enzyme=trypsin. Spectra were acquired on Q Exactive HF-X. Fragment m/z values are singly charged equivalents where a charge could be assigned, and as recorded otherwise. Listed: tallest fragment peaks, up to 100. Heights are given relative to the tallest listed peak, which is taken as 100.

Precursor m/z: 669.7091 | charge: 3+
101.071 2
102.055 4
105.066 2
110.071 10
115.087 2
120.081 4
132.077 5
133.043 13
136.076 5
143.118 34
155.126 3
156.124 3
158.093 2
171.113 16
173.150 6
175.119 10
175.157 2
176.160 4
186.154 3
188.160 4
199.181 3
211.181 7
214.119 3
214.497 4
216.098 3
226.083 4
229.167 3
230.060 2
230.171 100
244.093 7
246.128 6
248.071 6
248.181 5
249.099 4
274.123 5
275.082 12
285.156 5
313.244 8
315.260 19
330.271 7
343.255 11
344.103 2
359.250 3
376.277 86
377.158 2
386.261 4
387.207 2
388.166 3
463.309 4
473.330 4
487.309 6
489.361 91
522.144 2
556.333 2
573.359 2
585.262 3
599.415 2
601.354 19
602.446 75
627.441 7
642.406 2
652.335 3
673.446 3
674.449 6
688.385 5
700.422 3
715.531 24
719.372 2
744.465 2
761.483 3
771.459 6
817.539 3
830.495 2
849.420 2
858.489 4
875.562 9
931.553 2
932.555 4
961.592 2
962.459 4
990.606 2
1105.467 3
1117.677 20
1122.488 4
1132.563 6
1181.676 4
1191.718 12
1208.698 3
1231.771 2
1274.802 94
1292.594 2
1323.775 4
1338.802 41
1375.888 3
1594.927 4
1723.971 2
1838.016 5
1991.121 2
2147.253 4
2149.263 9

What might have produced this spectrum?
AVNEK(tmt)SC(cam)NC(cam)LLLK(tmt) [0.99]

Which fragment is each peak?
102.055 [E immonium], 133.043 [C(cam) immonium], 143.118 [a2], 171.113 [b2], 230.171 [tag ion], 285.156 [b3], 359.250 [y1-NH3], 376.277 [y1], 387.207 [internal-C(cam)LL], 388.166 [internal-NC(cam)L], 489.361 [y2], 522.144 [internal-SC(cam)NC(cam)], 601.354 [internal-NEK(tmt)], 602.446 [y3], 688.385 [internal-NEK(tmt)S], 700.422 [internal-VNEK(tmt)], 715.531 [y4], 719.372 [internal-K(tmt)SC(cam)N], 771.459 [b5], 830.495 [a6], 858.489 [b6], 875.562 [y5], 1132.563 [b8], 1292.594 [b9]

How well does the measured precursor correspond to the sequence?
theoretical_mz=669.7092; error=-0.2 ppm.

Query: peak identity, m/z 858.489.
That peak, m/z 858.489, is b6: the first 6 residues (AVNEKS), charge 1+.